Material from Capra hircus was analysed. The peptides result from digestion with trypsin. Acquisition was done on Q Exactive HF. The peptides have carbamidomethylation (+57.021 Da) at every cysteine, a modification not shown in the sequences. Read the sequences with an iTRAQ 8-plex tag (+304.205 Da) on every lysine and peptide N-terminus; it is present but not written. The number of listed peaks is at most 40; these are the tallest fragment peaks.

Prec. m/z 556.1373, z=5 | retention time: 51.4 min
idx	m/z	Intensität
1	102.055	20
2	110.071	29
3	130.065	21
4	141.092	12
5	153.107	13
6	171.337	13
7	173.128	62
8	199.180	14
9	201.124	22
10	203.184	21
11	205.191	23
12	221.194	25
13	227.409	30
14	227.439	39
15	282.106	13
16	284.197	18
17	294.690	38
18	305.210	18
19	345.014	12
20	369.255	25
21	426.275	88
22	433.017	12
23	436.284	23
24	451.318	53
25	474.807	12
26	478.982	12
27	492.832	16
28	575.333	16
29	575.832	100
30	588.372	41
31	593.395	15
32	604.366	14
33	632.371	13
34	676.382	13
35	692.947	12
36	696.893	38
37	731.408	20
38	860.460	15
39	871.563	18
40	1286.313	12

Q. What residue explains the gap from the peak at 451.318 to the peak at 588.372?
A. Spacing 137.054 -> histidine (H), residue mass 137.059.

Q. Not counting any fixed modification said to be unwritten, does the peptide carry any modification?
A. No, none to report.

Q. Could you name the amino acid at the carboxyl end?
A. Lysine, K.

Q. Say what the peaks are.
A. Imm-E = 102.055, Imm-H = 110.071, int ILG = 284.197, y2^2+ = 294.690, whole tag = 305.210, b1^2+ = 369.255, b2^2+ = 426.275, y5^2+ = 436.284, y1 = 451.318, b3^2+ = 474.807, y6^2+ = 492.832, b5^2+ = 575.832, y2 = 588.372, b6^2+ = 632.371, y10^2+ = 692.947, b7^2+ = 696.893, b8-H2O^2+ = 731.408, y5 = 871.563

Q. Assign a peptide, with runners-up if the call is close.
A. KNPSDIESLSILGLIHK (very strong)

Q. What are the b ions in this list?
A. b1, b2, b3, b5, b6 and b7.

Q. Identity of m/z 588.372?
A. m/z 588.372 is due to y2, that is, the last 2 residues (HK), charge 1+.

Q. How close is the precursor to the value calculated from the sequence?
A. The computed m/z is 556.1398; the error is therefore -4.5 ppm.